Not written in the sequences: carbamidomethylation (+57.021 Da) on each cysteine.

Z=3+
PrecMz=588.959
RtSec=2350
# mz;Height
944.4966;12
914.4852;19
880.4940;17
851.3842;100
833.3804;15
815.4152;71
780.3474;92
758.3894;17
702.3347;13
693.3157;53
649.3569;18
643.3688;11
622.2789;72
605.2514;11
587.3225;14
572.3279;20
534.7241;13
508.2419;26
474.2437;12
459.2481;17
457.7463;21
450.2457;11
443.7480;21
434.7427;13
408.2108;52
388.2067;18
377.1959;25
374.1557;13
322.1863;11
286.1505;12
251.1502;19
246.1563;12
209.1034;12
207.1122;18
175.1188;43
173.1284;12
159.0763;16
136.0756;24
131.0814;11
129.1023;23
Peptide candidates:
#1 IHHALADGVASANMMAR, probability 0.99
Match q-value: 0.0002
Measured neutral mass: 1763.855 Da
Order taken from the database: I1-H2
Identified fragments: 131.0814 is int AS-CO, 159.0763 is int AS, 175.1188 is y1, 209.1034 is int HA, 246.1563 is y2, 251.1502 is b2, 322.1863 is b6++, 377.1959 is y3, 388.2067 is b3, 408.2108 is b8++, 457.7463 is b9++, 459.2481 is b4, 508.2419 is y4, 572.3279 is b5, 605.2514 is y5-NH3, 622.2789 is y5, 643.3688 is b6, 693.3157 is y6, 758.3894 is b7, 780.3474 is y7, 815.4152 is b8, 833.3804 is y8-H2O, 851.3842 is y8, 914.4852 is b9

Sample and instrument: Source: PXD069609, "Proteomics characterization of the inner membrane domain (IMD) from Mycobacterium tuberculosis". organism=Mycobacterium tuberculosis TBR27. The enzyme used for digestion was trypsin. Data acquired on Q Exactive.